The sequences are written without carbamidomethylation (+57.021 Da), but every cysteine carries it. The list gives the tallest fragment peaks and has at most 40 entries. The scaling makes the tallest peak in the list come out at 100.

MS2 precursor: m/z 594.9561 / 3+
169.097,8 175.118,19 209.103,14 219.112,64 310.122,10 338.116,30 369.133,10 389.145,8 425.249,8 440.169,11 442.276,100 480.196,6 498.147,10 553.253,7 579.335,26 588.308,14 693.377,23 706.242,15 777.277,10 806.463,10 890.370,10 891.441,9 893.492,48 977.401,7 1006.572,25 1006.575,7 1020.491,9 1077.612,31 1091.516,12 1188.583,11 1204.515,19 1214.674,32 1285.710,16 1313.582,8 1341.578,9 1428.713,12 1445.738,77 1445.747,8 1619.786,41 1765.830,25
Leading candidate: [+43.0058]-YMCAHAISLNHPGIR - good, 85%
Elemental formula: C76H119N25O21S2
Intensity explained: 63%
Observed mass: 1781.846 Da
Identified fragments:
y1 175.118
y4 442.276
y5 579.335
y6 693.377
y7 806.463
y8 893.492
y9 1006.575
y10 1077.612
y11 1214.674
y12 1285.710
y13 1445.747
b2 338.116
b3 498.147
b5 706.242
b6 777.277
b6^2+ 389.145
b7 890.370
b8 977.401
b10 1204.515
b11 1341.578
y4-NH3 425.249
y13-NH3 1428.713
b8-H2O^2+ 480.196
a2 310.122
a11 1313.582
int. AH 209.103
int. CAH 369.133
int. CAHA 440.169

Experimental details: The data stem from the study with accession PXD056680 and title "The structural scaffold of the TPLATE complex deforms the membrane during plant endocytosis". This one is from Arabidopsis thaliana. Proteins were cut into peptides with trypsin. The spectra were recorded with HCD fragmentation.